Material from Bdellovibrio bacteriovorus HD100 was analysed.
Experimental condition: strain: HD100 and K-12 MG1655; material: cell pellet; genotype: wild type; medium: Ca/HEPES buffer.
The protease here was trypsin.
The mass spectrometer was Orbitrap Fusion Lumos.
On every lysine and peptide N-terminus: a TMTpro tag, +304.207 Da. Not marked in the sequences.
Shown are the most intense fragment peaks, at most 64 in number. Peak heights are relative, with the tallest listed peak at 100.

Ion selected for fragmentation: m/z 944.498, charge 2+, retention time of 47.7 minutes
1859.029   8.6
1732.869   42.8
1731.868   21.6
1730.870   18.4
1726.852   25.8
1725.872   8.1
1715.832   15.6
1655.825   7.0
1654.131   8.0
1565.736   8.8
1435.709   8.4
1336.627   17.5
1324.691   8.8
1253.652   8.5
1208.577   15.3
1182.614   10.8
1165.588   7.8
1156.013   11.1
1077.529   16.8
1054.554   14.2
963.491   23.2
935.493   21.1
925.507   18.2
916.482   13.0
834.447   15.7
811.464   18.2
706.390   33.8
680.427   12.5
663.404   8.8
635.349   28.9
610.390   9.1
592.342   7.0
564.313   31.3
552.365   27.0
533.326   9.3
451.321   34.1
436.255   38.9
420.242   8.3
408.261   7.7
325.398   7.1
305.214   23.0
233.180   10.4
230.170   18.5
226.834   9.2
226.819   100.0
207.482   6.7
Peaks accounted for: 451.32 y(1), 552.37 y(2), 680.43 y(3), 811.46 y(4), 925.51 y(5), 1054.55 y(6), 1182.61 y(7), 1253.65 y(8), 1324.69 y(9), 436.26 b(1), 564.31 b(2), 635.35 b(3), 706.39 b(4), 834.45 b(5), 963.49 b(6), 1077.53 b(7), 1208.58 b(8), 1336.63 b(9), 663.40 y(3)-NH3, 1165.59 y(7)-NH3, 1435.71 y(10)-NH3, 408.26 a(1), 935.49 p-H2O++, 305.21 intact tag
Matches:
1. MQAAQENMQTK: very strong, 99%
Modifications: only the fixed ones | Elemental formula: C66[13C]14H136N18[15N]4O25S2 | Calculated mass: 1886.9839 Da | Matched intensity: 55% | Protein: Uncharacterized protein (Bd0161, Q6MRC7) | Residues: 384-394 | Order taken from the database: none